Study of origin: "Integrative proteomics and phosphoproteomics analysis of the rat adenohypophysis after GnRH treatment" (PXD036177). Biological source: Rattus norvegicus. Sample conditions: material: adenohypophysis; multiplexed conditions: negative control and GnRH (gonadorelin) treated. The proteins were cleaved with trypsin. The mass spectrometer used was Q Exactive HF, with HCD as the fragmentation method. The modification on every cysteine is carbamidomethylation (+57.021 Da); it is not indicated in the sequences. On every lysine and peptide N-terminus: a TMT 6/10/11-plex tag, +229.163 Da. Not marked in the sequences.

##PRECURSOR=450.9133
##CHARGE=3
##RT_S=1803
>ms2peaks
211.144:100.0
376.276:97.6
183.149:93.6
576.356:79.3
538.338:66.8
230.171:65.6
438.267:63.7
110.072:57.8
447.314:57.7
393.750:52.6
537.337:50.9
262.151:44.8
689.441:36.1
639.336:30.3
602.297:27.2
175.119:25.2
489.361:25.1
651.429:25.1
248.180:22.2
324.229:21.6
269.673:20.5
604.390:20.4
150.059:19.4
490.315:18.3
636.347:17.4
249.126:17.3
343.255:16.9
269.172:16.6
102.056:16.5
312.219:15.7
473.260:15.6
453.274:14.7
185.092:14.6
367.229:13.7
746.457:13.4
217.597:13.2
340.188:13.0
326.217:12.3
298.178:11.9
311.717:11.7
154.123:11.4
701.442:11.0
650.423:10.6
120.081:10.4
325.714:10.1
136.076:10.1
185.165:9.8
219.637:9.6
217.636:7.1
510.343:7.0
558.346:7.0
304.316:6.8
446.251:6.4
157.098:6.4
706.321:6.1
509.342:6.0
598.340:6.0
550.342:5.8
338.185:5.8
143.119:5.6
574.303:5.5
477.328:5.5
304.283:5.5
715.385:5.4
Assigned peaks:
E immonium: 102.056
Y immonium: 136.076
y1: 175.119
tag ion: 230.171
y2: 338.185
b2: 473.260
a3: 574.303
b3: 602.297
y5: 636.347
b4: 715.385
Ranked matches:
1. NEELGQLYR, fairly confident
Modified residues: only the fixed ones | Chemical formula: C56[13C]4H96N15[15N]O19 | Precursor error: +2.8 ppm | Matched intensity: 13% | Cleavages seen: 5 of 8 | From protein: Pyridoxine-5'-phosphate oxidase (Pnpo, O88794) | Measured neutral mass: 1349.718 Da | Order not shown by the fragments: N1-E2, G5-L7